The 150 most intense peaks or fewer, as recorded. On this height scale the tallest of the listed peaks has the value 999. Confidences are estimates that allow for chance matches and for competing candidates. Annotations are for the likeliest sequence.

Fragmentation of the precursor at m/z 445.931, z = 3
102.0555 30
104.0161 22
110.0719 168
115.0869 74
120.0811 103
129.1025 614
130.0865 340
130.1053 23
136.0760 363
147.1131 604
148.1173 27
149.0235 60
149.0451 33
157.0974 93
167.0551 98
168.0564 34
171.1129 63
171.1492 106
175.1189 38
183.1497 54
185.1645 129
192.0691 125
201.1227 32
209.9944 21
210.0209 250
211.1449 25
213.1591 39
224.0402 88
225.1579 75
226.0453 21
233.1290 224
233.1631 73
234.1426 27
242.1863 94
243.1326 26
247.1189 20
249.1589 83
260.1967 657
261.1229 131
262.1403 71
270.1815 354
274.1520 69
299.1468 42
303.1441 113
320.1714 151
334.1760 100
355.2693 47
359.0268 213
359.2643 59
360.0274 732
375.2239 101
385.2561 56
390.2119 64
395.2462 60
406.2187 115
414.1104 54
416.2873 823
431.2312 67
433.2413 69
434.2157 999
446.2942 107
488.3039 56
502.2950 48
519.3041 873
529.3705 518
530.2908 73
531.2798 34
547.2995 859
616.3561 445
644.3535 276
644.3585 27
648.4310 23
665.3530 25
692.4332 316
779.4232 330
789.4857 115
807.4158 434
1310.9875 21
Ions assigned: y1 = 147.1131, y2 = 260.1967, y3 = 359.2643, y4 = 416.2873, y5 = 529.3705, y6 = 692.4332, y7 = 789.4857, y7++ = 395.2462, b2 = 320.1714, b3 = 434.2157, b4 = 547.2995, b4++ = 274.1520, b5 = 644.3535, b6 = 807.4158, y1-H2O = 129.1025, y1-NH3 = 130.0865, y2-H2O = 242.1863, b2-NH3 = 303.1441, b9-NH3++ = 530.2908, a3 = 406.2187, a4 = 519.3041, a5 = 616.3561, a6 = 779.4232, int. GV = 157.0974, int. IG = 171.1129, int. LP-CO = 183.1497, int. VL-CO = 185.1645, int. LP = 211.1449, int. VL = 213.1591, int. PY-CO = 233.1290, int. PY = 261.1229, int. IGV = 270.1815, int. YIG = 334.1760, int. PYIG = 431.2312, int. YIGV = 433.2413, imm Y = 136.0760, y1-H2O 13C = 130.1053, y1 13C = 148.1173
Putative peptide: YRNLPYIGVLK (almost certain, 99%)
Calculated monoisotopic mass: 1334.7711 Da
Cleavages seen: 9 of 10
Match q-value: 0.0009
Organism: Bacillus subtilis

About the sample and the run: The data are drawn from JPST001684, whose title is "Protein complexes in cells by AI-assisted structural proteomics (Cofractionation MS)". Origin (species): Bacillus subtilis subsp. subtilis str. 168. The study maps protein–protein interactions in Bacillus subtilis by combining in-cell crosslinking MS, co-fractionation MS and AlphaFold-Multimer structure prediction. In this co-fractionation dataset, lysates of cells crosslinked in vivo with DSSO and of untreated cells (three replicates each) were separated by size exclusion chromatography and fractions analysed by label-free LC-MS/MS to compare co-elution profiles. The sample: strain: 168. Enzyme used for proteolysis: trypsin. The data come from Q Exactive.